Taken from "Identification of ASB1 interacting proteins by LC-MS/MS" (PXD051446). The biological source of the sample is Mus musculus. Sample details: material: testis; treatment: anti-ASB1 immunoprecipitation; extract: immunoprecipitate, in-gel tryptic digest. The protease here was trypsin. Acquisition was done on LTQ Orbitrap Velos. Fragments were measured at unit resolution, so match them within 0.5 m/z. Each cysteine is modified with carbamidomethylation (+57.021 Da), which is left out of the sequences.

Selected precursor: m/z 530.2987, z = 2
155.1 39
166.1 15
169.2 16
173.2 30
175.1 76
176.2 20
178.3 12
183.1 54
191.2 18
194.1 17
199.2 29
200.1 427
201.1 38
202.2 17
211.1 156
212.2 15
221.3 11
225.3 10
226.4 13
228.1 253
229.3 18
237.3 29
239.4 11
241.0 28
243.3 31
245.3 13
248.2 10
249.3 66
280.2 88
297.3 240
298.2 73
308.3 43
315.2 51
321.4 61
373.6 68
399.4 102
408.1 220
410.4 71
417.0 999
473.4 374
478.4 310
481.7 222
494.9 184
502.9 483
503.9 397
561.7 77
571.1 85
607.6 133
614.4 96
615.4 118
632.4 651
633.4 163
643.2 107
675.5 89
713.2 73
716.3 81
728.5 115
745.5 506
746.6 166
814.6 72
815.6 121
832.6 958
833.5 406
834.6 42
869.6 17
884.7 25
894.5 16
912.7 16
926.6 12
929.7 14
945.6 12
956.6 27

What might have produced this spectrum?
NLSLNTNKR
Match confidence: 99%

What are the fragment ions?
y7(2+): 417.0
y7: 832.6
y5: 632.4
y6: 745.5
a2: 200.1
y7+i: 833.5
y8(2+): 473.4
b2: 228.1
b3-H2O: 297.3
y6+i: 746.6
y5+i: 633.4
b2-NH3: 211.1
y7-NH3: 815.6
y5-NH3 or a6: 615.4
y6-NH3: 728.5
b6: 643.2
y3-H2O: 399.4
y5-H2O: 614.4
y1: 175.1
y7-H2O: 814.6
b4-H2O: 410.4
b3: 315.2

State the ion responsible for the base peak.
Ion y7(2+) is the peak at m/z 417.0: the last 7 residues (SLNTNKR), charge 2+.